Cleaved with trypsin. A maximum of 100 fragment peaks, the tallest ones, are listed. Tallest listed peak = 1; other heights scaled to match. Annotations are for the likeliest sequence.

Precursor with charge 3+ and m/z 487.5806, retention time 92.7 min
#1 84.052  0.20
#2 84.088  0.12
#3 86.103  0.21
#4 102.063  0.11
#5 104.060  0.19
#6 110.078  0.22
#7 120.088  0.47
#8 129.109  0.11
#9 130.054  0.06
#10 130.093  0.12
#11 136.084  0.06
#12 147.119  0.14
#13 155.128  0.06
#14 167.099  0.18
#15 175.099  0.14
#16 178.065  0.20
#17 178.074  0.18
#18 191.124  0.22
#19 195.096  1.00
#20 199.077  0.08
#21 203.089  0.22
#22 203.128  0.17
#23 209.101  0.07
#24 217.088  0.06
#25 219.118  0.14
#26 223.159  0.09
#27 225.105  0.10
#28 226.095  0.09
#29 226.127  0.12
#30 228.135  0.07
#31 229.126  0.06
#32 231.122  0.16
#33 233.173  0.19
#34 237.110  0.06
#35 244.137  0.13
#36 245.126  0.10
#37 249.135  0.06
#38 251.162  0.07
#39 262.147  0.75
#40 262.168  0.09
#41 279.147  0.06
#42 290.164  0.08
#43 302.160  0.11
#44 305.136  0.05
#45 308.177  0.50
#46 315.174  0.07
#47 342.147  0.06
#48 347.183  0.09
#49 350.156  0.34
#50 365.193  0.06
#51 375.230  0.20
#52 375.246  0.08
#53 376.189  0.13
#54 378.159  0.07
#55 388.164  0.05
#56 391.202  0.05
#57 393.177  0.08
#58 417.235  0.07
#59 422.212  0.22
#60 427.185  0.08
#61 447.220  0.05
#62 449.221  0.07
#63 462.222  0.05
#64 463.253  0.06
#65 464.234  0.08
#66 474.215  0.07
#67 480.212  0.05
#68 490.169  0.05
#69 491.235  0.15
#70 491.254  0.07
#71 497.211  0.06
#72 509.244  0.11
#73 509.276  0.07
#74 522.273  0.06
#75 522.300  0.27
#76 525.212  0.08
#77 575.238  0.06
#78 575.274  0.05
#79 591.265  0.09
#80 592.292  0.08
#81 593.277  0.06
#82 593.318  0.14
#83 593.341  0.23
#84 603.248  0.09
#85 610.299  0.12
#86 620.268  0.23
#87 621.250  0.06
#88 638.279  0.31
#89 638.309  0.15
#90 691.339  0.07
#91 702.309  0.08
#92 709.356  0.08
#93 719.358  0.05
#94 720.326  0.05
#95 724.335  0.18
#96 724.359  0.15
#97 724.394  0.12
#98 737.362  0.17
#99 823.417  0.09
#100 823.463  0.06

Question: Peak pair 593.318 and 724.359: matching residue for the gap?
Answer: Here the gap is 131.041, a match for methionine (M) with its residue mass of 131.040.

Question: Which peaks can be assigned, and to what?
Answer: 262.147 (y2), 308.177 (b3), 350.156 (int(MAF)), 638.279 (b6), 522.300 (y4), 620.268 (b6-H2O), 422.212 (b4), 375.230 (y3), 167.099 (a2), 737.362 (b7), 724.359 (y6), 491.235 (b5-H2O), 593.318 (y5), 376.189 (int(FID)), 244.137 (y2-H2O), 610.299 (a6), 509.244 (b5), 823.417 (y7), 290.164 (b3-H2O), 709.356 (a7), 449.221 (int(VMAF)), 365.193 (int(HLN)), 621.250 (b6-NH3), 447.220 (int(AFID)), 720.326 (b7-NH3), 719.358 (b7-H2O)

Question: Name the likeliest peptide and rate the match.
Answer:
1. GHLNSEVMAFIDK - 0.99

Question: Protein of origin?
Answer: phosphoglycolate phosphatase (C2R92_05070, A0A2T6SQZ3, Helicobacter pylori), residues 95 to 107 (shared; other genes: 25).

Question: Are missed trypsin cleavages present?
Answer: No site was missed.

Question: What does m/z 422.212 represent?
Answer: Peak at m/z 422.212, assigned b4: the first 4 residues (GHLN), charge 1+.